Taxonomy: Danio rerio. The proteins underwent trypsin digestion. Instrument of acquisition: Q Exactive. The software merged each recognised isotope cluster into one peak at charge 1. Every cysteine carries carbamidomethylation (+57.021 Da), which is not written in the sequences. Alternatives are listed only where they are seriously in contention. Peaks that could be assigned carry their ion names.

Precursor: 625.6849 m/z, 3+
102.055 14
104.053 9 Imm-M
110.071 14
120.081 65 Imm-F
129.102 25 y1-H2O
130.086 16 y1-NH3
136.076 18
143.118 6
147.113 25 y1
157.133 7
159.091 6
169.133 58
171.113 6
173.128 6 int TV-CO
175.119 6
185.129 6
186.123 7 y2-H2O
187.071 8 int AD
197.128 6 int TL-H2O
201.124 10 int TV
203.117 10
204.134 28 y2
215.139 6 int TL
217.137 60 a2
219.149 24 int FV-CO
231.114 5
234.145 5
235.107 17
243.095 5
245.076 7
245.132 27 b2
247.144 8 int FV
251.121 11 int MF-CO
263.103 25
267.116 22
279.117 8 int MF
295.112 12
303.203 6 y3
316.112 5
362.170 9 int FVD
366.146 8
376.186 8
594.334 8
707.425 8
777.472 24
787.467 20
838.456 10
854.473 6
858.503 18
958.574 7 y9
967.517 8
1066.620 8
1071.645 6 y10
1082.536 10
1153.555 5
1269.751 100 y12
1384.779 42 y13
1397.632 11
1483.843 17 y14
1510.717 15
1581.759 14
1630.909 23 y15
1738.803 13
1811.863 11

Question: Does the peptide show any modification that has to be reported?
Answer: Negative.

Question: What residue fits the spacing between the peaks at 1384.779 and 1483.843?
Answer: The match is valine (V): gap 99.064, residue mass 99.068.

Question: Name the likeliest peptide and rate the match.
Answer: IMFVDPTLTVRADIVGK, probability 99%

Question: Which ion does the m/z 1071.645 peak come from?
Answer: At m/z 1071.645 the ion is y10, which denotes the last 10 residues (LTVRADIVGK), charge 1+.

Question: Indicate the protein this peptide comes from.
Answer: Ag1 (agr1, F1Q8B0), residues 115 to 131.

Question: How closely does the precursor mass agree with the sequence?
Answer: We calculate m/z 625.6851, so the error is -0.4 ppm.